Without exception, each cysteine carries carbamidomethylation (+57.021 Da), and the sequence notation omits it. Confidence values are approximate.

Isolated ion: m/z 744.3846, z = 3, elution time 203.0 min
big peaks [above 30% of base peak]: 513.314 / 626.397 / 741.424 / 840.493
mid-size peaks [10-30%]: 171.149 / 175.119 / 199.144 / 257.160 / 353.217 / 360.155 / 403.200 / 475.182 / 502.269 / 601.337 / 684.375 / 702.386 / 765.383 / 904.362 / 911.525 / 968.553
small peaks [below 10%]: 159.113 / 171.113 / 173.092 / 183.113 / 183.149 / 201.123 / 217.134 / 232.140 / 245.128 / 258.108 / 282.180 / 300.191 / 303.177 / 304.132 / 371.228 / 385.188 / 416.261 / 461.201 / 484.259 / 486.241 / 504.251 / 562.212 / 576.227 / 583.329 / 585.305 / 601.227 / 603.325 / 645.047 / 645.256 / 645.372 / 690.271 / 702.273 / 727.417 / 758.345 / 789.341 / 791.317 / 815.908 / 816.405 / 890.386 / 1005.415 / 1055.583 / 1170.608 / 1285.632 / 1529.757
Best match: VVTAMVTPFDDSGAVDLPLAGR (high, 99%)
Modifications: none
Formula: C98H159N25O32S
Monoisotopic mass: 2230.1304 Da
Precursor neutral mass: 2230.132 Da
Fragment annotation: [(171.11, "internal AV"), (171.15, "a2"), (173.09, "internal TA"), (175.12, "y1"), (183.11, "internal VT-H2O"), (199.14, "b2"), (201.12, "internal VT"), (217.13, "internal PF-CO"), (232.14, "y2"), (245.13, "internal PF"), (257.16, "y5++"), (282.18, "b3-H2O"), (300.19, "b3"), (303.18, "y3"), (304.13, "internal TAM"), (353.22, "b4-H2O"), (360.16, "internal PFD"), (371.23, "b4"), (403.20, "internal VTAM"), (416.26, "y4"), (461.20, "internal TPFD"), (475.18, "internal PFDD"), (484.26, "b5-H2O"), (502.27, "b5"), (513.31, "y5"), (562.21, "internal PFDDS"), (583.33, "b6-H2O"), (601.34, "b6"), (626.40, "y6"), (684.38, "b7-H2O"), (702.39, "b7"), (741.42, "y7"), (765.38, "y15++"), (815.91, "y16++"), (816.41, "y16++ 13C"), (840.49, "y8"), (911.53, "y9"), (968.55, "y10"), (1055.58, "y11"), (1170.61, "y12"), (1285.63, "y13"), (1529.76, "y15")]

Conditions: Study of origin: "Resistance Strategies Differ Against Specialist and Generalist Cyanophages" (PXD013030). Conditions of this sample: organism: Synechococcus; treatment: uninfected. Digestion of the proteins employed trypsin. Spectra from Q Exactive, fragmentation method HCD.